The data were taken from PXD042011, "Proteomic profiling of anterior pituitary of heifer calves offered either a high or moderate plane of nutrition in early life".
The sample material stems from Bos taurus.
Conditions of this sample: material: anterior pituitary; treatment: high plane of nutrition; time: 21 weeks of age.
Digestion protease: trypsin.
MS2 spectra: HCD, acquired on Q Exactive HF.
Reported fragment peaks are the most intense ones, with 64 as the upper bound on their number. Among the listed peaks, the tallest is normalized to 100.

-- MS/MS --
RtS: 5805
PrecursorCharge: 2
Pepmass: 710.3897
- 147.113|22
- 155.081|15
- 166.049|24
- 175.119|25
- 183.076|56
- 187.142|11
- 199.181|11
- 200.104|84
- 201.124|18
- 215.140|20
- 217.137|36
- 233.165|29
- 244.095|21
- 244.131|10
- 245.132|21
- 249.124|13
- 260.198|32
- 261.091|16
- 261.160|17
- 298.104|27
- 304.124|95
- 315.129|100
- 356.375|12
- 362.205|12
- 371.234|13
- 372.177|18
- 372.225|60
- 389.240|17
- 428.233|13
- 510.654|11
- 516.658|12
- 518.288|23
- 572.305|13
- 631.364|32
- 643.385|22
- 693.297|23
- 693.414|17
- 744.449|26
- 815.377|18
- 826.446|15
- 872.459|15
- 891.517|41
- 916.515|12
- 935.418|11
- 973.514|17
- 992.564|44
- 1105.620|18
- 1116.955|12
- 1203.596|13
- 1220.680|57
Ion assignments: 147.113 [y1], 260.198 [y2], 389.240 [y3], 518.288 [y4], 631.364 [y5], 744.449 [y6], 891.517 [y7], 992.564 [y8], 1220.680 [y10], 200.104 [b2], 315.129 [b3], 371.234 [y3-H2O], 183.076 [b2-NH3], 298.104 [b3-NH3], 215.140 [int LT], 233.165 [int FL-CO], 244.095 [int QD], 249.124 [int TF], 261.160 [int FL], 362.205 [int LTF], 372.177 [int LEE]
Match: AQDLTFLLEELK
Probability: 99%
Next best: n/a
Modified residues: none
Chemical formula: C65H106N14O21
Intensity explained: 54%
Source protein: Nesprin-2 (SYNE2, F1MF78)
Organism: Bos taurus
Precursor neutral mass: 1418.765 Da